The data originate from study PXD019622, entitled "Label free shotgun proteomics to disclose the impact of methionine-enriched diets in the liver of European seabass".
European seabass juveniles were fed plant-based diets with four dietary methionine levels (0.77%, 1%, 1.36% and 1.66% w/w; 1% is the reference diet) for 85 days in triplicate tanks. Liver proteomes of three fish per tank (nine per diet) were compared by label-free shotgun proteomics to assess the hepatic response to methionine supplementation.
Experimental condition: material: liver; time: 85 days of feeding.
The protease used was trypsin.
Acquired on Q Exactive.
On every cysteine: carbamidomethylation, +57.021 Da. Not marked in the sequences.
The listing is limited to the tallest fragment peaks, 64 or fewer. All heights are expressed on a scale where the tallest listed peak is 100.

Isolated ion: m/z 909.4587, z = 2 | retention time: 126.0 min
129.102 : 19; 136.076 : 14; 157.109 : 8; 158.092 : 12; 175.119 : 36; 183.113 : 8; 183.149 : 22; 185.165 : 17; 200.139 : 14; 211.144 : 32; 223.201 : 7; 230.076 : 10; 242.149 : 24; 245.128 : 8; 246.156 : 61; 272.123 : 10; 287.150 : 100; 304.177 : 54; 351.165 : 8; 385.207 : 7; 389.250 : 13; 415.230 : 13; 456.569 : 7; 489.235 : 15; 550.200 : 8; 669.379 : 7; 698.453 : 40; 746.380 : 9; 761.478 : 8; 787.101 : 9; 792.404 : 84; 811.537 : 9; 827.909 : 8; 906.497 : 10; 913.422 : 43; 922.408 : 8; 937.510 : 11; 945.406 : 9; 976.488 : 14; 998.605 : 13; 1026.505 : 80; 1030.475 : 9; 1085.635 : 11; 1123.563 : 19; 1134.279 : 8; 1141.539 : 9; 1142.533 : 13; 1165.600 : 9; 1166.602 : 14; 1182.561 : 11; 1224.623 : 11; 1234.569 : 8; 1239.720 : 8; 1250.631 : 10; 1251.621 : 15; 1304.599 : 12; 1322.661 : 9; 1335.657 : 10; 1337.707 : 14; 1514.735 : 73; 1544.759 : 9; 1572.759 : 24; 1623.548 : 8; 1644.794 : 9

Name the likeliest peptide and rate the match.
FRPLYDIPYMFEAR, almost certain, 99%

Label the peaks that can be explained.
immonium Y: 136.076
y1-H2O: 157.109
y1-NH3: 158.092
y1: 175.119
PL-CO internal: 183.149
PL internal: 211.144
y2: 246.156
b2-NH3: 287.150
b2: 304.177
PLYD internal: 489.235
b6: 792.404
y7: 913.422
y8: 1026.505
y9: 1141.539
b9: 1165.600
y10: 1304.599
y12: 1514.735
a12: 1544.759
b12: 1572.759

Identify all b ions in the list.
b2, b6, b9 and b12.

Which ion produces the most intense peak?
m/z 287.150 corresponds to b2-NH3, i.e. the first 2 residues (FR), charge 1+ after loss of ammonia.

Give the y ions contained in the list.
y1, y2, y7, y8, y9, y10 and y12.